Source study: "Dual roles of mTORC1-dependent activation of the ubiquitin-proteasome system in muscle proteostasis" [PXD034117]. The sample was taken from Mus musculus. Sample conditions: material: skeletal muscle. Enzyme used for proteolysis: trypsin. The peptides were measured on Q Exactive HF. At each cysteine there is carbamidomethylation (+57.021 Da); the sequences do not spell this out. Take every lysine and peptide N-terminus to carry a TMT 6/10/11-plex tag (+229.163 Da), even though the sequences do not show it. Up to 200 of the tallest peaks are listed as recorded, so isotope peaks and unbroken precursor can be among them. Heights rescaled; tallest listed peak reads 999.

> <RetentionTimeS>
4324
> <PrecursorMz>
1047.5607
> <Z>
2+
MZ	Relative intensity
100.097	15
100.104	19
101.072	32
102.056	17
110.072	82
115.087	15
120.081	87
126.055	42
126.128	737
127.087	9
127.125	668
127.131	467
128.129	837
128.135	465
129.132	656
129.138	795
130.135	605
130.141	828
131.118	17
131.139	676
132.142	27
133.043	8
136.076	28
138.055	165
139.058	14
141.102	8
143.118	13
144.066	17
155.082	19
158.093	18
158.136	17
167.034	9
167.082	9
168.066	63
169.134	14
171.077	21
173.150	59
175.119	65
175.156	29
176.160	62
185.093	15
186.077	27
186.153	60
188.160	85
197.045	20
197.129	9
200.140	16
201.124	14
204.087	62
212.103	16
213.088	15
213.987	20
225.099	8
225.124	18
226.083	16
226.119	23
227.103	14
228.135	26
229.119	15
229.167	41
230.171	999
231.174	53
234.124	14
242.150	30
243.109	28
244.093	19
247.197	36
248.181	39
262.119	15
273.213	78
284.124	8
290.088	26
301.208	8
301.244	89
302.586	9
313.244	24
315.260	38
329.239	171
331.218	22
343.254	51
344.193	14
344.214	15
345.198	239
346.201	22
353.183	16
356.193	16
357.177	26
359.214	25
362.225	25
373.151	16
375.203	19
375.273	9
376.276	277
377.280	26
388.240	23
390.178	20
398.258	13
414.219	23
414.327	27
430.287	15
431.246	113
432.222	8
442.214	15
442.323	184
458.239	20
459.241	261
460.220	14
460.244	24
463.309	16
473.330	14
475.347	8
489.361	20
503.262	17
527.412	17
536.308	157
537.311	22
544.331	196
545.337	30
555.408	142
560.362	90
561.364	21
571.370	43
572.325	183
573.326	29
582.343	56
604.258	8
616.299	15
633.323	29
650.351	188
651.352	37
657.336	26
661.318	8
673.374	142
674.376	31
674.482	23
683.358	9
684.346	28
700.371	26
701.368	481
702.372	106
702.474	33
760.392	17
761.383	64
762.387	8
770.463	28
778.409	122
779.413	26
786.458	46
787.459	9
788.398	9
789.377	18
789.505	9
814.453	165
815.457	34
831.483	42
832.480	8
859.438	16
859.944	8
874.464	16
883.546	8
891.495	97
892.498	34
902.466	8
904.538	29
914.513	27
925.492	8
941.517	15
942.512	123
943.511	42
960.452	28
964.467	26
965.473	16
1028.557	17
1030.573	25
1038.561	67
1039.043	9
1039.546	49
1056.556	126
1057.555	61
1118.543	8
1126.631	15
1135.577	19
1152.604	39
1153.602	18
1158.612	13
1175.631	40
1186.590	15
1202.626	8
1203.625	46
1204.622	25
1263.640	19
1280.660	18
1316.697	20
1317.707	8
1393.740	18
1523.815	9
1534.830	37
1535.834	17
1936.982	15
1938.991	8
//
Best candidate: DNLELQNFLQNCK (confident)
Elemental formula: C85[13C]8H150N22[15N]2O28S | Matched intensity: 78% | Cleavages seen: 12 of 12 | Organism: Mus musculus | Neutral mass: 2093.107 Da
Ion assignments:
- 101.072: Q immonium
- 102.056: E immonium
- 120.081: F immonium
- 126.128: reporter
- 127.125: reporter
- 127.131: reporter
- 128.129: reporter
- 128.135: reporter
- 129.132: reporter
- 129.138: reporter
- 130.135: reporter
- 130.141: reporter
- 131.139: reporter
- 132.142: reporter isotope
- 133.043: C(cam) immonium
- 200.140: NL-CO internal
- 228.135: NL internal
- 230.171: cleaved tag
- 231.174: cleaved tag isotope
- 234.124: NF-CO internal
- 242.150: LQ internal
- 243.109: QN internal
- 262.119: NF internal
- 345.198: b(1)
- 346.201: b(1) isotope
- 356.193: LQN internal
- 357.177: NLE internal
- 375.203: NFL internal
- 376.276: y(1)
- 377.280: y(1) isotope
- 390.178: QNF internal
- 431.246: a(2)
- 442.214: b(2)-NH3
- 459.241: b(2)
- 460.244: b(2) isotope
- 503.262: LQNF internal
- 536.308: y(2)
- 537.311: y(2) isotope
- 544.331: a(3)
- 545.337: a(3) isotope
- 572.325: b(3)
- 573.326: b(3) isotope
- 633.323: y(3)-NH3
- 650.351: y(3)
- 651.352: y(3) isotope
- 673.374: a(4)
- 674.376: a(4) isotope
- 683.358: b(4)-H2O
- 684.346: b(4)-NH3
- 701.368: b(4)
- 702.372: b(4) isotope
- 761.383: y(4)-NH3
- 762.387: y(4)-NH3 isotope
- 778.409: y(4)
- 779.413: y(4) isotope
- 786.458: a(5)
- 787.459: a(5) isotope
- 814.453: b(5)
- 815.457: b(5) isotope
- 874.464: y(5)-NH3
- 891.495: y(5)
- 892.498: y(5) isotope
- 914.513: a(6)
- 925.492: b(6)-NH3
- 942.512: b(6)
- 943.511: b(6) isotope
- 1028.557: a(7)
- 1038.561: y(6)
- 1039.043: parent-NH3++
- 1056.556: b(7)
- 1057.555: b(7) isotope
- 1135.577: y(7)-NH3
- 1152.604: y(7)
- 1153.602: y(7) isotope
- 1175.631: a(8)
- 1186.590: b(8)-NH3
- 1203.625: b(8)
- 1204.622: b(8) isotope
- 1263.640: y(8)-NH3
- 1280.660: y(8)
- 1316.697: b(9)
- 1317.707: b(9) isotope
- 1393.740: y(9)